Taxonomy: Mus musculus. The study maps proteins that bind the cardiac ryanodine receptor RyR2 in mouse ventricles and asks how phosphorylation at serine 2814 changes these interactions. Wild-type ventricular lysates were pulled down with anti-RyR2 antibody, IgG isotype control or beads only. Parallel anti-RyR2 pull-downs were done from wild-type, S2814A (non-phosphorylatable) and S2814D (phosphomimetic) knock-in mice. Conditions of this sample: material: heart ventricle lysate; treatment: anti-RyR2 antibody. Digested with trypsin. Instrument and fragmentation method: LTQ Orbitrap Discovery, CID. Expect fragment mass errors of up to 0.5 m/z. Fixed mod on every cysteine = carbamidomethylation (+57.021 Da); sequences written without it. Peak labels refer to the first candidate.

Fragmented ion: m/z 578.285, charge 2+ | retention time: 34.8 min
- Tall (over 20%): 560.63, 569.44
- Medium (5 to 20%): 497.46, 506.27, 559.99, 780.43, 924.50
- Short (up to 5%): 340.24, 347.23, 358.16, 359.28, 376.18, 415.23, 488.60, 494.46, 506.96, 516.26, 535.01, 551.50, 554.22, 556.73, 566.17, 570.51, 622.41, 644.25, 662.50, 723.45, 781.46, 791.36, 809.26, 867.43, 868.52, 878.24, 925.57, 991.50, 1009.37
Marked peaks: 569.44 = parent-H2O^2+, 497.46 = y10-H2O^2+, 780.43 = y7, 924.50 = y9, 867.43 = y8, 358.16 = b5-H2O, 347.23 = y3, 723.45 = y6, 494.46 = y4, 791.36 = b9-H2O, 622.41 = y5, 991.50 = b11-H2O, 644.25 = b8-H2O, 1009.37 = b11, 376.18 = b5, 516.26 = b7-H2O, 925.57 = y9 M+1, 868.52 = y8 M+1, 359.28 = b5-H2O M+1
What it could be:
  SGSGSGTQFSLK: very high, 99%
Share of listed intensity explained: 73%
Backbone bonds with an ion: 8 of 11
Observed mass: 1154.555 Da
Order taken from the database: S1-S3, S10-L11